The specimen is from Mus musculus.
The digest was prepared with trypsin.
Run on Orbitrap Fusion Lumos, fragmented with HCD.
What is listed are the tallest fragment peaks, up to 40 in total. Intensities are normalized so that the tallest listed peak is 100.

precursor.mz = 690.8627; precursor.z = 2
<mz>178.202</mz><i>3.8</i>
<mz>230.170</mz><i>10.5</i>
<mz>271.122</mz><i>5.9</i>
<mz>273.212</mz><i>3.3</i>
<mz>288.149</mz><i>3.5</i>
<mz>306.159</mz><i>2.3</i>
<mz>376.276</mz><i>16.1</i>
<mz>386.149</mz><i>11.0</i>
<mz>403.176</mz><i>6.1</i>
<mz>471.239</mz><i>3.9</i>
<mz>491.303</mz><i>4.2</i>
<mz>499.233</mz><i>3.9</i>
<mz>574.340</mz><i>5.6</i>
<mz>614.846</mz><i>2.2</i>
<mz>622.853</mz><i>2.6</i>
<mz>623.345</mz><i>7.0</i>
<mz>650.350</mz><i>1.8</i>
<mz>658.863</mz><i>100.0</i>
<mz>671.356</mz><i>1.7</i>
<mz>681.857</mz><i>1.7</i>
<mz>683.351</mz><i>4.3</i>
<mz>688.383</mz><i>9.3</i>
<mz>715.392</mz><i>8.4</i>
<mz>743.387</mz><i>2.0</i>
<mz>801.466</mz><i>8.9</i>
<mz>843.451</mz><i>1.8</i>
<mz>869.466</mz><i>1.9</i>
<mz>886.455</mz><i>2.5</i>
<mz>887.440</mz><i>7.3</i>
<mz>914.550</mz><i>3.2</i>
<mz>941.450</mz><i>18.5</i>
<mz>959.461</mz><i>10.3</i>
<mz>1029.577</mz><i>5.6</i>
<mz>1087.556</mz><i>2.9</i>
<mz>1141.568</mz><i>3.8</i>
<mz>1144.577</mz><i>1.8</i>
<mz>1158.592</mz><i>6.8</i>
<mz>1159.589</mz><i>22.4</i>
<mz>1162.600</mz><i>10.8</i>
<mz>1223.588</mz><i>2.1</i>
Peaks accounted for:
230.170 → intact tag
271.122 → b2-17
288.149 → b2
376.276 → y1
386.149 → b3-17
403.176 → b3
491.303 → y2
499.233 → b4-17
574.340 → y3-64
658.863 → prec-64^2
681.857 → prec-18^2
688.383 → y4-64
715.392 → a6
743.387 → b6
801.466 → y5-64
914.550 → y6-64
941.450 → b8-64
1029.577 → y7-64
Likeliest peptide: MRDILNM(ox)DK(tmt)
Confidence in the match: 0.99
Modifications: oxidation on M7 and a TMT 6/10/11-plex tag on K9
Explained intensity: 68%
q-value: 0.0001
Source protein: Carbamoyl-phosphate synthase [ammonia], mitochondrial (Cps1, Q8C196)
Location: 881-889
Organism: Mus musculus
Precursor neutral mass: 1379.711 Da
Order not shown by the fragments: M1-R2, I4-N6